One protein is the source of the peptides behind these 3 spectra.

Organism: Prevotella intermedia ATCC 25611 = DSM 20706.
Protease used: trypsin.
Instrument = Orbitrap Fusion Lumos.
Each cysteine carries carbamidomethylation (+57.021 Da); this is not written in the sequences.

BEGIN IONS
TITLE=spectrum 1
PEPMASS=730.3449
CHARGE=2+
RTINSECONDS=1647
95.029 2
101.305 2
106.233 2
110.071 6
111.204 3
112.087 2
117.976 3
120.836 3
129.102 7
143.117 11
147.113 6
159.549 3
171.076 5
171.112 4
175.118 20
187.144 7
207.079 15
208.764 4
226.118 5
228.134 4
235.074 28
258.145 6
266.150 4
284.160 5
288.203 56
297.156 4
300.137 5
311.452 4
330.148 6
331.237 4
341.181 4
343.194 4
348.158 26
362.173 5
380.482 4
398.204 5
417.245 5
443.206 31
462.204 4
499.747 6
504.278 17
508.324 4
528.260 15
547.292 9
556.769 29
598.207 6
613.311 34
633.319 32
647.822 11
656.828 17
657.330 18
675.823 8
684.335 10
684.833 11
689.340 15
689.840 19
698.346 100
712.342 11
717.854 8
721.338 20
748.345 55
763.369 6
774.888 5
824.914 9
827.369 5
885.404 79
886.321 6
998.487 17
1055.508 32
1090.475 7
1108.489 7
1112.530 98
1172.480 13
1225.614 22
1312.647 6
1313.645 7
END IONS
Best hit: M(ox)SLGGLHDESEIR
Confidence in the match: 0.99
Interpreted peaks:
- parent-CH4SO++, 698.35
- y10, 1112.53
- y7, 885.40
- y2, 288.20
- y6, 748.35
- y11++, 613.31
- y9, 1055.51
- y5, 633.32
- y7++, 443.21
- y10++, 556.77
- b2, 235.07
- b3, 348.16
- y11, 1225.61
- parent-H2O++, 721.34
- y1, 175.12
- y12++ iso1, 657.33
- y8, 998.49
- y12++, 656.83
- y4, 504.28
- a2, 207.08
- y9++, 528.26
- b11, 1172.48
- y12-H2O++, 647.82
- b7, 712.34
- int(LG-CO), 143.12
- y12 iso1, 1313.65
- b11-CH4SO, 1108.49
- y12, 1312.65
- b3-H2O, 330.15
- b8-CH4SO, 763.37
- y8++, 499.75
- imm H, 110.07
- int(SLG), 258.15
- b8, 827.37
- b5-CH4SO, 398.20
- y3, 417.25
- b3-CH4SO, 284.16
- b2-CH4SO, 171.08
- b5, 462.20
- int(LGG), 228.13
- int(LG), 171.11
- b4-CH4SO, 341.18
- imm R-NH3, 112.09

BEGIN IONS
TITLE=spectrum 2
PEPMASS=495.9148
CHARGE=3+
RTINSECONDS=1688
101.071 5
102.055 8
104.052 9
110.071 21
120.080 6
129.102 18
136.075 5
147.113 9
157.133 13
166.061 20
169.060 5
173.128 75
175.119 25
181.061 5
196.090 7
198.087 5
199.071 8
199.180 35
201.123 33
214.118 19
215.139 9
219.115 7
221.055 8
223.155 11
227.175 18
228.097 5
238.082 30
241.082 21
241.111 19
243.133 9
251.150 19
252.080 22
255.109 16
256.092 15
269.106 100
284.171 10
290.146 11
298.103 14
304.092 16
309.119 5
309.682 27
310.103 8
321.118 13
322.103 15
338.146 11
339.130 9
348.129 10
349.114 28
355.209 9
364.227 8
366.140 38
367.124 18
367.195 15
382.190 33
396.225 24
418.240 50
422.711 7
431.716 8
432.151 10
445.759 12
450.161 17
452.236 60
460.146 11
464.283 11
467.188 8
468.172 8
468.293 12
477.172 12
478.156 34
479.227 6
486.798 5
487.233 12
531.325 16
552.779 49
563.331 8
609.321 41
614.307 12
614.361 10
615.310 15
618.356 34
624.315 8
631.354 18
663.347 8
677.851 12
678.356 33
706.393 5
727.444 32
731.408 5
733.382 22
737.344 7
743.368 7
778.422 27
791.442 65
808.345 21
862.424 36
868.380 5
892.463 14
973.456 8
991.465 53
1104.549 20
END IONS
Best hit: MHLLEEDSIKDR
Confidence in the match: 0.99
Interpreted peaks:
- b2, 269.11
- y11+++, 452.24
- y8, 991.47
- y3, 418.24
- y9++, 552.78
- y10++, 609.32
- y7, 862.42
- y5, 618.36
- b3, 382.19
- y5++, 309.68
- y1, 175.12
- y6, 733.38
- imm H, 110.07
- y9, 1104.55
- a2, 241.11
- y4, 531.33
- y6++, 367.20
- y8-H2O++, 487.23
- y11++, 677.85
- y2, 290.15
- imm M, 104.05
- imm E, 102.06
- y8-H2O, 973.46
- b5, 624.32
- y7++, 431.72
- parent++, 743.37
- y7-H2O++, 422.71
- b7, 868.38
Further peaks fit a co-eluting peptide: VNFYIAHK/2 at m/z 496.27, with y1 147.11, b2 214.12, y2 284.17, y3 355.21, y4 468.29, y5 631.35, y6 778.42, y7 892.46

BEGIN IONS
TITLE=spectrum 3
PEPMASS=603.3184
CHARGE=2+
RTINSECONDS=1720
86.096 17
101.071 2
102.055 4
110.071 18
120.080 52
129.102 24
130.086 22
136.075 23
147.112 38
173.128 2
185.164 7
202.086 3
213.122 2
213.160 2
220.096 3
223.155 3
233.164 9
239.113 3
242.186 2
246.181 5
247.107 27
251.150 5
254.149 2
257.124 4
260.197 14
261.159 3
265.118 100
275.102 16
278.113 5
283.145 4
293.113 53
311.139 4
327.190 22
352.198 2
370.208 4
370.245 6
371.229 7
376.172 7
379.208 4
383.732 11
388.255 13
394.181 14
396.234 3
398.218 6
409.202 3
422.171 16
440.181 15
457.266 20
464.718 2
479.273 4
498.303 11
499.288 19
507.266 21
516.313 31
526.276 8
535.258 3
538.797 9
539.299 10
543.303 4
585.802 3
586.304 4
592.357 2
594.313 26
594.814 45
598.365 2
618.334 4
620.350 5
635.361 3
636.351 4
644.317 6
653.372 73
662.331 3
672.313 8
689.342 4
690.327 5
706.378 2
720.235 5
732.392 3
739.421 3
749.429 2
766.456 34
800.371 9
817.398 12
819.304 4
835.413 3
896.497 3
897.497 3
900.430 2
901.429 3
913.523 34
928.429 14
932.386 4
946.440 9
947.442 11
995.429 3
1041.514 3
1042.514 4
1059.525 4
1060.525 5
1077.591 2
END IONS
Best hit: EYFLHQQIK
Confidence in the match: 0.99
Interpreted peaks:
- a2, 265.12
- y5, 653.37
- b2, 293.11
- imm F, 120.08
- y1, 147.11
- y7, 913.52
- y6, 766.46
- y4, 516.31
- parent-H2O++, 594.31
- y1-H2O, 129.10
- imm Y, 136.08
- y5++, 327.19
- y1-NH3, 130.09
- int(LHQQ), 507.27
- y7++, 457.27
- y4-NH3, 499.29
- imm H, 110.07
- imm L/I, 86.10
- b2-H2O, 275.10
- b3-H2O, 422.17
- b3, 440.18
- b7-H2O, 928.43
- y2, 260.20
- int(HQQ), 394.18
- y3, 388.26
- y4-H2O, 498.30
- b7 iso1, 947.44
- y6++, 383.73
- y8++ iso1, 539.30
- b7, 946.44
- y8++, 538.80
- b6-H2O, 800.37
- int(FL-CO), 233.16
- b5-H2O, 672.31
- int(FLHQ), 526.28
- y3-NH3, 371.23
- int(FLH), 398.22
- y3-H2O, 370.25
- b5, 690.33
- b8 iso1, 1060.53
- int(LH), 251.15
- int(YF), 311.14
- b8, 1059.53
- int(QQ), 257.12
- int(LHQ), 379.21
- a1, 102.06
- int(YF-CO), 283.15
- y5-NH3, 636.35
- int(QQI), 370.21
- a5, 662.33
- b4-H2O, 535.26
- b8-H2O, 1041.51
- y7-NH3 iso1, 897.50
- int(LH-CO), 223.16
- y7-NH3, 896.50
- int(FL), 261.16
- b7-H2O++, 464.72
- y6-NH3, 749.43
- imm Q, 101.07
- y2-H2O, 242.19

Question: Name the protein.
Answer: Lon protease (lon, A0A2M8TTH5).

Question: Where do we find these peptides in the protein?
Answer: MHLLEEDSIKDR (205-216), EYFLHQQIK (251-259), MSLGGLHDESEIR (403-415).

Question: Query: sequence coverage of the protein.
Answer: Of the 824 residues in the protein, the peptides cover 34, or 4%.